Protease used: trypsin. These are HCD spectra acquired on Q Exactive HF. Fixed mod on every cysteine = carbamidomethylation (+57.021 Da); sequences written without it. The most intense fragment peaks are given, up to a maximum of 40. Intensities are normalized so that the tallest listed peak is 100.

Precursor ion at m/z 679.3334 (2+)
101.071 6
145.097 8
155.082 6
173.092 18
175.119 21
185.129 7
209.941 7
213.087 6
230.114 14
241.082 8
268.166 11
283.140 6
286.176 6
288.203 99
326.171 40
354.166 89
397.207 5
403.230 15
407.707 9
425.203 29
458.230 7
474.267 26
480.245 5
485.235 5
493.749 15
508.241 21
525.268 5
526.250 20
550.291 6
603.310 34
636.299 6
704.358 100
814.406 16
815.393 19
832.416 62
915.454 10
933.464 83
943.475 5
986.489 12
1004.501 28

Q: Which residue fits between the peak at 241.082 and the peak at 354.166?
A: The step is 113.084; leucine or isoleucine (L/I) has residue mass 113.084 and matches it.

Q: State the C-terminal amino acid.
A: R (arginine).

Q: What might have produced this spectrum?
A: (pyro)-QEIATQTEADLR
Assignment confidence: 0.99

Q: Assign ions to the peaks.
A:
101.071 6 imm(Q)
145.097 8 int(AT-CO)
155.082 6 int(AT-H2O)
173.092 18 int(AT)
175.119 21 y1
185.129 7 int(IA)
209.941 7 unassigned
213.087 6 a2
230.114 14 int(TQ)
241.082 8 b2
268.166 11 int(IAT-H2O)
283.140 6 unassigned
286.176 6 int(IAT)
288.203 99 y2
326.171 40 a3
354.166 89 b3
397.207 5 a4
403.230 15 y3
407.707 9 y7-H2O++
425.203 29 b4
458.230 7 y8-H2O++
474.267 26 y4
480.245 5 unassigned
485.235 5 unassigned
493.749 15 y9-H2O++
508.241 21 b5-H2O
525.268 5 unassigned
526.250 20 b5
550.291 6 y10-H2O++
603.310 34 y5
636.299 6 b6-H2O
704.358 100 y6
814.406 16 y7-H2O
815.393 19 y7-NH3
832.416 62 y7
915.454 10 y8-H2O
933.464 83 y8
943.475 5 unassigned
986.489 12 y9-H2O
1004.501 28 y9

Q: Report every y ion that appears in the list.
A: y1, y2, y3, y4, y5, y6, y7, y8 and y9.

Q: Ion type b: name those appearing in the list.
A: b2, b3, b4 and b5.

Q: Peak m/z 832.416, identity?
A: The ion observed at m/z 832.416 is y7. It represents the last 7 residues (QTEADLR), charge 1+.